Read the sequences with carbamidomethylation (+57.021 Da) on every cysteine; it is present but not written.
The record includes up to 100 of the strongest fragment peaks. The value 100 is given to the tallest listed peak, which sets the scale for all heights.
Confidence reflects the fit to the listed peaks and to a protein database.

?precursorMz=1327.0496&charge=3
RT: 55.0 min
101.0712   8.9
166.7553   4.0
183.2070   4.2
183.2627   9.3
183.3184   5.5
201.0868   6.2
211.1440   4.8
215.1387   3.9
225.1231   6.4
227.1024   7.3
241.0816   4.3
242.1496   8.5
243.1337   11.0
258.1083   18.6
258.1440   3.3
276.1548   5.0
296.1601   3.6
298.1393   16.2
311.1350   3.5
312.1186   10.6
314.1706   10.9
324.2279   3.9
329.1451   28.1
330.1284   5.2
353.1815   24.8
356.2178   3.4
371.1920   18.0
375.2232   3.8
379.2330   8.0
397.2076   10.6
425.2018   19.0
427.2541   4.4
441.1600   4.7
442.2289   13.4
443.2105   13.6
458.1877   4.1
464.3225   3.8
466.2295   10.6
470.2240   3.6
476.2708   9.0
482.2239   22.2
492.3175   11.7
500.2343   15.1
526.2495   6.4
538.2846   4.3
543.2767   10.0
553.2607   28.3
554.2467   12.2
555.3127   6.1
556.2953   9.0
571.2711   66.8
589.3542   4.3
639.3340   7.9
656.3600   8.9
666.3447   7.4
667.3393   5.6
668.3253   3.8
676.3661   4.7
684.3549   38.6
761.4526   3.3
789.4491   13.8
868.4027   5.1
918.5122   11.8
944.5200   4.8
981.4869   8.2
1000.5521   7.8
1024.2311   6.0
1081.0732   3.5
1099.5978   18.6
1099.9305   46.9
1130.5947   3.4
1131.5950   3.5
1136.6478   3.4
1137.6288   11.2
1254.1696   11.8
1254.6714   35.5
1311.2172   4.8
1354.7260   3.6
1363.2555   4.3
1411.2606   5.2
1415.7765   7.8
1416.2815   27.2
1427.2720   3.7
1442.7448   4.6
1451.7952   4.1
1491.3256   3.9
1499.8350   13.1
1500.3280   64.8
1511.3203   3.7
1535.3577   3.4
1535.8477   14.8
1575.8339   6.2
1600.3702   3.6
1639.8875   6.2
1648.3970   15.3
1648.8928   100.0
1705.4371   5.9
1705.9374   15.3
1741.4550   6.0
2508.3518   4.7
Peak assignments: immonium Q at 101.0712, a2+ at 215.1387, b2-H2O+ at 225.1231, b2+ at 243.1337, y2-H2O+ at 258.1440, y2+ at 276.1548, int. EAL-H2O at 296.1601, int. PEA at 298.1393, int. QEA-H2O at 311.1350, int. EAL at 314.1706, int. PLL at 324.2279, int. QEA at 329.1451, b3-H2O+ at 353.1815, b3+ at 371.1920, y3+ at 375.2232, int. PAPL at 379.2330, int. LQEA at 442.2289, int. PEAPA at 466.2295, y4+ at 476.2708, b4-H2O+ at 482.2239, int. PAPLL at 492.3175, b4+ at 500.2343, a5+ at 543.2767, b5-H2O+ at 553.2607, b5-NH3+ at 554.2467, b5+ at 571.2711, y5+ at 589.3542, a6+ at 656.3600, b6-H2O+ at 666.3447, b6+ at 684.3549, y8+ at 918.5122, b9+ at 981.4869, y10+ at 1130.5947, y10+ M+1 at 1131.5950, y23++ at 1254.1696, y26++ at 1415.7765, y28++ at 1499.8350, y31-NH3++ at 1639.8875, y31++ at 1648.3970
Top candidate: ELQEALPEAPAPLLPHITATSLLGTREPDTEVITVEK - 0.90
Elemental formula: C177H292N44O59; Precursor error: +1.7 ppm; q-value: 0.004; Protein: Bcl-2-like protein 13 (BCL2L13, Q9BXK5); Location: 333-369; Protein's organism: Homo sapiens; Residues the ladder does not order: E1-L2, P7-A9, P10-A11, P12-L14, P15-E27, P28-D29, T30-V32, E36-K37

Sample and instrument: Derived from Homo sapiens. The digestion used trypsin. Spectra were recorded on Q Exactive using HCD fragmentation.